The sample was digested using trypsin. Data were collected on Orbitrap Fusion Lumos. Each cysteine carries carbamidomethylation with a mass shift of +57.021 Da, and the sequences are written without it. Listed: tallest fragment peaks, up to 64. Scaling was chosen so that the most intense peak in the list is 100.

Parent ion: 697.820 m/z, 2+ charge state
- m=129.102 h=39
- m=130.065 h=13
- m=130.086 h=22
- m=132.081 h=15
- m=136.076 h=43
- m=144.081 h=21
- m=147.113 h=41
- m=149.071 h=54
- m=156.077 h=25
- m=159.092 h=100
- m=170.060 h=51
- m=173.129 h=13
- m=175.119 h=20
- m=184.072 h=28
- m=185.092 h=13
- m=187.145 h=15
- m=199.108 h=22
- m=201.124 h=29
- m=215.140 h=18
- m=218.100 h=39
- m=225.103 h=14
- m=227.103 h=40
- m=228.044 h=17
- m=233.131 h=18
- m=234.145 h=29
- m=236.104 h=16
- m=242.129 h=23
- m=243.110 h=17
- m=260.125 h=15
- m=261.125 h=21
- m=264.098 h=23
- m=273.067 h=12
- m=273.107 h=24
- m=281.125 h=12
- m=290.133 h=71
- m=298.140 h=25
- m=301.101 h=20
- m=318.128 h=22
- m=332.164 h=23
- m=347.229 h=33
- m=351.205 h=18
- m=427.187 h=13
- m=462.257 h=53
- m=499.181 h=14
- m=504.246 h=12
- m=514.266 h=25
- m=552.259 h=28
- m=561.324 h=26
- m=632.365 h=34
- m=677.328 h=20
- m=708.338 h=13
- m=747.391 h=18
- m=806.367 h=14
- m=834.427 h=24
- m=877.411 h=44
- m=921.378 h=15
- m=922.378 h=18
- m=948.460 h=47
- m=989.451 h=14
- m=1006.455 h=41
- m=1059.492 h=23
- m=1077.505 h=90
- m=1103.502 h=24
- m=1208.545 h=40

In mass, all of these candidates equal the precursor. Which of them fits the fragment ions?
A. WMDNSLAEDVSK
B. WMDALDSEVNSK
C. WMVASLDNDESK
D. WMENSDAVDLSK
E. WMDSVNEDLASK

Option D. A count of matched b and y ions gives 5 for A, 6 for B, 5 for C, 12 for D and 5 for E.

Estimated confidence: secure, 99%
Annotated peaks: 147.113 = y1, 234.145 = y2, 347.229 = y3, 462.257 = y4, 561.324 = y5, 632.365 = y6, 747.391 = y7, 834.427 = y8, 948.460 = y9, 1077.505 = y10, 1208.545 = y11, 318.128 = b2, 129.102 = y1-H2O, 130.086 = y1-NH3, 1059.492 = y10-H2O, 290.133 = a2, 159.092 = imm W